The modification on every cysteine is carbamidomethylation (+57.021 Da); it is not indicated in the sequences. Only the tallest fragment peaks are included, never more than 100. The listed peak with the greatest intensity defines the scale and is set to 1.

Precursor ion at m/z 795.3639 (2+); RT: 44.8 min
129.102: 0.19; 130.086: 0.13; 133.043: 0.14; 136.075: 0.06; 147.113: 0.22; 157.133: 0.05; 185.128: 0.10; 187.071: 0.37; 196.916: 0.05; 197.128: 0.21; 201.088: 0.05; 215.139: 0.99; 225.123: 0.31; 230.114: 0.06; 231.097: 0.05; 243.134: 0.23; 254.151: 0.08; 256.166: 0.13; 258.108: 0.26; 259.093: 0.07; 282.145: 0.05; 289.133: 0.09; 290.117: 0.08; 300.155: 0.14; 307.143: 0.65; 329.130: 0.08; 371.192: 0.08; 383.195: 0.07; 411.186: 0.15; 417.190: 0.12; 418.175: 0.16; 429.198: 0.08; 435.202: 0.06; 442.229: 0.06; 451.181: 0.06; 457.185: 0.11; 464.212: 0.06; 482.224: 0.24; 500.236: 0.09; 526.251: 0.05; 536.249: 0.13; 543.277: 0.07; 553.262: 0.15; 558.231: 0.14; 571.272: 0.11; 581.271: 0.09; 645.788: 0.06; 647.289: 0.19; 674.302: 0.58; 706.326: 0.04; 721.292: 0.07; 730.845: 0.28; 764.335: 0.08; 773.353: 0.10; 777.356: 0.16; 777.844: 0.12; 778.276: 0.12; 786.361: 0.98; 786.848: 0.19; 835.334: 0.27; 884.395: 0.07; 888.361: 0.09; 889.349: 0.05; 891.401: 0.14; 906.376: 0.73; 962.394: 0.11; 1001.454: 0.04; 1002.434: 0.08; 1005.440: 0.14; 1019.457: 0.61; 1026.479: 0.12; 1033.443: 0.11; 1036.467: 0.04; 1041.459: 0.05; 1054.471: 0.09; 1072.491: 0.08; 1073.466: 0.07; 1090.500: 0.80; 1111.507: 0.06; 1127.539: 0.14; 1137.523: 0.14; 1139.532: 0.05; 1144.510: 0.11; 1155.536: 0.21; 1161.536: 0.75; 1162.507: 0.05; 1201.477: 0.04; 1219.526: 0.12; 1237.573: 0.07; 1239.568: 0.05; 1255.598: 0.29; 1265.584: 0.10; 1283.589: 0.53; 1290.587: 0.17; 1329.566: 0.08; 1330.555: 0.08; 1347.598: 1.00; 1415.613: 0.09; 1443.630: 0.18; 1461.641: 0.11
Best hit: unknown
Neutral mass: 1588.713 Da

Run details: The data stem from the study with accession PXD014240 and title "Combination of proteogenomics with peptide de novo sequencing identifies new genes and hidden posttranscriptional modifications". The sample comes from Sordaria macrospora. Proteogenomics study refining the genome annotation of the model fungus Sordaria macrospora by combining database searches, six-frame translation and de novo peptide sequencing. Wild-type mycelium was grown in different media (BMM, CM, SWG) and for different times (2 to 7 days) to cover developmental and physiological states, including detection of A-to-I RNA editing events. The proteins were cleaved with trypsin.